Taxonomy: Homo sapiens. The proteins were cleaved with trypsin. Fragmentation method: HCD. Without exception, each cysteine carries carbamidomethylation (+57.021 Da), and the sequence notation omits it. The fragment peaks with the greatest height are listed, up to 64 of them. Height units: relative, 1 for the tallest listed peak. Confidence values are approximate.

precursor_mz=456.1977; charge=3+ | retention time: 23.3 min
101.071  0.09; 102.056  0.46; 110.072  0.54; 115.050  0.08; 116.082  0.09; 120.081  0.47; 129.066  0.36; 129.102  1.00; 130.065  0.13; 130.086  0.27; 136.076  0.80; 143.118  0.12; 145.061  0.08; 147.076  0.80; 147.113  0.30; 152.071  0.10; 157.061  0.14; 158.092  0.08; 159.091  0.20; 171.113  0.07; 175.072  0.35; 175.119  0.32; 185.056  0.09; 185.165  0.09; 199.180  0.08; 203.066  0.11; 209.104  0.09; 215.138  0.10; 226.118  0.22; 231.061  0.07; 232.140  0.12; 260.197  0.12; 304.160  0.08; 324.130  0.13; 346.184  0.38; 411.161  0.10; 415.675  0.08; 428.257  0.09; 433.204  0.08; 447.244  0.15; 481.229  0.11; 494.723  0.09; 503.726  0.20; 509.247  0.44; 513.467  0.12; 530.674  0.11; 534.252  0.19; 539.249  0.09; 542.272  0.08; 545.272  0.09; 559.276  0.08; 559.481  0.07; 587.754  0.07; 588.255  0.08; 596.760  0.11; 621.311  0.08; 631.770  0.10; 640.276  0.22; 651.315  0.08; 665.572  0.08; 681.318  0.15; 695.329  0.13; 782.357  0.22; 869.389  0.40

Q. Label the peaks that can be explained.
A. [(175.12, "y1 +R"), (232.14, "y2 +G"), (346.18, "y3 +N"), (509.25, "y4 +Y"), (695.33, "y5 +W"), (782.36, "y6 +S"), (869.39, "y7 +S"), (503.73, "y8(2+) +H"), (539.25, "y9(2+) +A"), (596.76, "y10(2+) +D"), (640.28, "y11(2+) +S"), (175.07, "b2 +SS"), (158.09, "y1-NH3"), (494.72, "y8-H2O(2+)"), (587.75, "y10-H2O(2+)"), (631.77, "y11-NH3(2+)"), (157.06, "b2-H2O"), (147.08, "a2"), (185.06, "SD-H2O internal"), (203.07, "SD internal"), (209.10, "AH internal"), (324.13, "DAH internal"), (411.16, "SDAH internal"), (110.07, "Imm-H"), (136.08, "Imm-Y"), (159.09, "Imm-W"), (588.26, "y10-H2O(2+) isotope")]

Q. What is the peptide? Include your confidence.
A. SSDAHSSWYNGR
Confidence: 99%

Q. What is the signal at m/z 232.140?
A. The ion at m/z 232.140 is y2, corresponding to the last 2 residues (GR), charge 1+.